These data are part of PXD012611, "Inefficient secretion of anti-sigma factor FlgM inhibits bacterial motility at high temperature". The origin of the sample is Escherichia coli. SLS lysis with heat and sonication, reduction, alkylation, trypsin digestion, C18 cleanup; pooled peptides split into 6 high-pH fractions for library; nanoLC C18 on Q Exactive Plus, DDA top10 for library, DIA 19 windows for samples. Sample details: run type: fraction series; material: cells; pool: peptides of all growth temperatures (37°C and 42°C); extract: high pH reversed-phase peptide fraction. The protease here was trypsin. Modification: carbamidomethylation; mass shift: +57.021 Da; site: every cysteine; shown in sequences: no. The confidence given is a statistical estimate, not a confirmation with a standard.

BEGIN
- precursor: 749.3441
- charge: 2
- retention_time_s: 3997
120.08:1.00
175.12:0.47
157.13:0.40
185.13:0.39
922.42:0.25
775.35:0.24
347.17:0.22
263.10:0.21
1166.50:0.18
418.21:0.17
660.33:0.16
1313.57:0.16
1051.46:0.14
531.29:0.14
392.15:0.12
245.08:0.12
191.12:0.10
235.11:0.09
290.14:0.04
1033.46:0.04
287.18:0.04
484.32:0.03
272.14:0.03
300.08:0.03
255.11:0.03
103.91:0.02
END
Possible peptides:
1. LAFDEFDELAGDR: 99%
Modified residues: none; Monoisotopic mass: 1496.6783 Da; Error: -3.1 ppm; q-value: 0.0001; Protein: Acetyl-coenzyme A carboxylase carboxyl transferase subunit alpha (accA, P0ABD6); Organism: Escherichia coli
What each peak is: imm(F) (120.08), a2 (157.13), y1 (175.12), b2 (185.13), int. FD-CO (235.11), int. DE (245.08), int. FD (263.10), y2-H2O (272.14), y2 (290.14), y3 (347.17), int. FDE (392.15), y4 (418.21), y5 (531.29), y6 (660.33), y7 (775.35), y8 (922.42), y9-H2O (1033.46), y9 (1051.46), y10 (1166.50), y11 (1313.57)